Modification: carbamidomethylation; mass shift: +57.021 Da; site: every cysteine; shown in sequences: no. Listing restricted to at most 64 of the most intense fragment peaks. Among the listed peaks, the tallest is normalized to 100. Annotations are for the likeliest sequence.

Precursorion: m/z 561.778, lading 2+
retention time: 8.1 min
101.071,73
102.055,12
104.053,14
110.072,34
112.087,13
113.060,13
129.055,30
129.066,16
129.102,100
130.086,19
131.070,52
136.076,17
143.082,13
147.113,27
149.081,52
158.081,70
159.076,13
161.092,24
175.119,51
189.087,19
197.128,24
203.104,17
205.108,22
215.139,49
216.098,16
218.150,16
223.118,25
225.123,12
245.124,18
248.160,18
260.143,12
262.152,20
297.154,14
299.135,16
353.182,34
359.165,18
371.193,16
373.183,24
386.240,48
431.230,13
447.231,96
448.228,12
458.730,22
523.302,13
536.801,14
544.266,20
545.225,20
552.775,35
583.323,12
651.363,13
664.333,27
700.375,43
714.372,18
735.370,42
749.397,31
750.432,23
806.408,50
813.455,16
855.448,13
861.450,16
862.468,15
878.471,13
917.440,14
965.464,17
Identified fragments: 147.113 (y1 +K) | 248.160 (y2 +T) | 664.333 (y6) | 735.370 (y7 +A) | 806.408 (y8 +A) | 189.087 (b2 +TS) | 129.102 (y1-H2O) | 130.086 (y1-NH3) | 917.440 (y9-NH3) | 458.730 (y9-H2O++) | 299.135 (b3-H2O) | 161.092 (a2) | 552.775 (parent-H2O++) | 101.071 (Imm-Q) | 104.053 (Imm-M)
Top hit: TSQAATPSMTK [99%]
Modified residues: none | Molecular formula: C45H79N13O18S | Calculated mass: 1121.5387 Da | Cleavages seen: 6 of 10 | From protein: Leucine-rich repeat-containing protein 46 (Lrrc46, Q9DAP0) | Organism: Mus musculus

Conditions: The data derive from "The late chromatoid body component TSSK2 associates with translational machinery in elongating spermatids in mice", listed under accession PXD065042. The biological material was derived from Mus musculus. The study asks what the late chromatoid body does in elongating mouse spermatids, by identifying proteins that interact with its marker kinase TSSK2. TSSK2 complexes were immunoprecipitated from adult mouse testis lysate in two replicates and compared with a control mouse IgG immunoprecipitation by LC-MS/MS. Sample details: strain: C57BL/6; material: testis lysate; treatment: anti-TSSK2 immunoprecipitation; extract: co-immunoprecipitation on Protein G beads. enzyme=trypsin. Mass spectrometer Q Exactive HF, fragmentation HCD.